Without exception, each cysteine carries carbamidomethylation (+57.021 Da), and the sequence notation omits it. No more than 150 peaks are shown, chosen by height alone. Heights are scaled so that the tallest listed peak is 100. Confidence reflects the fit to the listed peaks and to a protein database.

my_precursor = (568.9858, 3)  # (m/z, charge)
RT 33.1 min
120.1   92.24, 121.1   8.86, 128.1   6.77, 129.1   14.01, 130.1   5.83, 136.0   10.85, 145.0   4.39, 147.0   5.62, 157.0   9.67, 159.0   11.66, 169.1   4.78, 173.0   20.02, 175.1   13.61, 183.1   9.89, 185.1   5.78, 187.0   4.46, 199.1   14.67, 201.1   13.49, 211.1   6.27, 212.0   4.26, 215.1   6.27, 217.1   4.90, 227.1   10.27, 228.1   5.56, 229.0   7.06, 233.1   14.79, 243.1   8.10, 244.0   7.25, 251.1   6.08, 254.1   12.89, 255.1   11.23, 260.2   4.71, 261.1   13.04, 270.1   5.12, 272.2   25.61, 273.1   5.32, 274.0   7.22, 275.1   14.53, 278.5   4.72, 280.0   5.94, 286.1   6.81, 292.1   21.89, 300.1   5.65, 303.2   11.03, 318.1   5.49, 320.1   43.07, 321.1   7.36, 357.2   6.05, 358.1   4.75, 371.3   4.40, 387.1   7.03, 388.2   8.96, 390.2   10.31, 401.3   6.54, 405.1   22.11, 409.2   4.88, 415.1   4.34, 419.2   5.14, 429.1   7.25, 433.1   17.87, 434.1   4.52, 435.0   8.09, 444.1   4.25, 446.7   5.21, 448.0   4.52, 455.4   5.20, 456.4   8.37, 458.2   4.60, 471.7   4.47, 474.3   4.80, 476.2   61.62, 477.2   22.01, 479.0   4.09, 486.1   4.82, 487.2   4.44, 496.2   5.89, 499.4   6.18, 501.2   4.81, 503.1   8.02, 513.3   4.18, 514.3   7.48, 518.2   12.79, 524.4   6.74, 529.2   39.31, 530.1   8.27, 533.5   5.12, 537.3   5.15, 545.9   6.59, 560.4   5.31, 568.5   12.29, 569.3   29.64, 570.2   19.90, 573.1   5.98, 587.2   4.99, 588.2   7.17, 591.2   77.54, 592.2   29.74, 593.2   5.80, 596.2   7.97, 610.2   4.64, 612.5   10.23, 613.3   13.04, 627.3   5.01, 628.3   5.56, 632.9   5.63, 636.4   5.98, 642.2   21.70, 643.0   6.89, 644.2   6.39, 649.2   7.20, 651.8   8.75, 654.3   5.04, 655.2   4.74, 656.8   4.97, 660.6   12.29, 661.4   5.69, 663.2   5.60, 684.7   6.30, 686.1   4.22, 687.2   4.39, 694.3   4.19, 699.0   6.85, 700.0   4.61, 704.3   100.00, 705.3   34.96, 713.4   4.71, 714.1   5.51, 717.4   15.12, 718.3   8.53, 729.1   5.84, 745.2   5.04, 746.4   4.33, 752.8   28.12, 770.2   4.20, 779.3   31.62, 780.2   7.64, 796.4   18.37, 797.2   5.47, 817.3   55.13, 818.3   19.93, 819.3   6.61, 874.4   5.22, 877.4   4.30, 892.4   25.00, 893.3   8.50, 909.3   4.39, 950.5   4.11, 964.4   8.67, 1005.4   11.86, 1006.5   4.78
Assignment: ISALEWLIHLPEQR (prob. 99%)
Theoretical neutral mass: 1703.9359 Da; Explained intensity: 22%; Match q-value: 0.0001; Protein: Nuclear pore complex protein Nup107 (Nup107, Q9V466); Organism: Drosophila melanogaster; Residues whose order the peaks leave open: E5-W6, P11-E12
Peak annotations: 157.0 -> y1-H2O; 159.0 -> immonium W; 173.0 -> a2; 175.1 -> y1; 201.1 -> b2; 254.1 -> b3-H2O; 272.2 -> b3; 303.2 -> y2; 390.2 -> y6^2; 503.1 -> y8^2; 529.2 -> y4; 530.1 -> y4 iso1; 642.2 -> y5; 643.0 -> y5 iso1; 660.6 -> y10^2; 717.4 -> y11^2; 752.8 -> y12^2; 779.3 -> y6; 780.2 -> y6 iso1; 796.4 -> y13^2; 892.4 -> y7; 893.3 -> y7 iso1; 1005.4 -> y8; 1006.5 -> y8 iso1

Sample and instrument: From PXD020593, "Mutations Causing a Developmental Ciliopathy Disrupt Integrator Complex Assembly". The study covers Drosophila melanogaster and Homo sapiens. Sample details: strain: S2. The protease here was trypsin. Run on Orbitrap Fusion. MS2 resolution: low (0.5 m/z tolerance).